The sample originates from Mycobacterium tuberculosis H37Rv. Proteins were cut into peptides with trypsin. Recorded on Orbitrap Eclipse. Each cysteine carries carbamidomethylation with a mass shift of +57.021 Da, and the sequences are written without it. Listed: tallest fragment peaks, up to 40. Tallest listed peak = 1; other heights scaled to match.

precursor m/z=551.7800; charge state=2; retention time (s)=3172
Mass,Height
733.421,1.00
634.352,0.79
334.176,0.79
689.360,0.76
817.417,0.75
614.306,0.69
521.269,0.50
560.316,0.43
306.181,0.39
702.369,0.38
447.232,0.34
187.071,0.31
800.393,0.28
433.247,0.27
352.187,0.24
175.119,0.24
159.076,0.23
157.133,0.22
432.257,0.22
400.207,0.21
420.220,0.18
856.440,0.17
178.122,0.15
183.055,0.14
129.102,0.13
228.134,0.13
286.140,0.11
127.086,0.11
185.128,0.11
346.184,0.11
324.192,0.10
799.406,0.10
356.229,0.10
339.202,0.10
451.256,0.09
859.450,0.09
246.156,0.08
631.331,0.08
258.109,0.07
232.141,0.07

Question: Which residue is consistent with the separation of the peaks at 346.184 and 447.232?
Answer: Taking the difference yields 101.048, in agreement with threonine (T), residue mass 101.048.

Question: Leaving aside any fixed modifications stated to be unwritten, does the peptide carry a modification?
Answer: No, there is none to report.

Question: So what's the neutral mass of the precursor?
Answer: The calculation (m/z − 1.00728) × 2 returns 1101.545 Da.

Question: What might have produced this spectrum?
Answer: DAVQELTNGR
Chance of being right: 99%

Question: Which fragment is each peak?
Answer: 159.076 = a2 | 175.119 = y1 | 187.071 = b2 | 232.141 = y2 | 286.140 = b3 | 346.184 = y3 | 400.207 = y7-H2O++ | 447.232 = y4 | 560.316 = y5 | 689.360 = y6 | 799.406 = y7-H2O | 800.393 = y7-NH3 | 817.417 = y7

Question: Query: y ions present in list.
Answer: y1, y2, y3, y4, y5, y6 and y7.

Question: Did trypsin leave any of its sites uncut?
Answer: No missed cleavages.

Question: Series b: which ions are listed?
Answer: b2 and b3.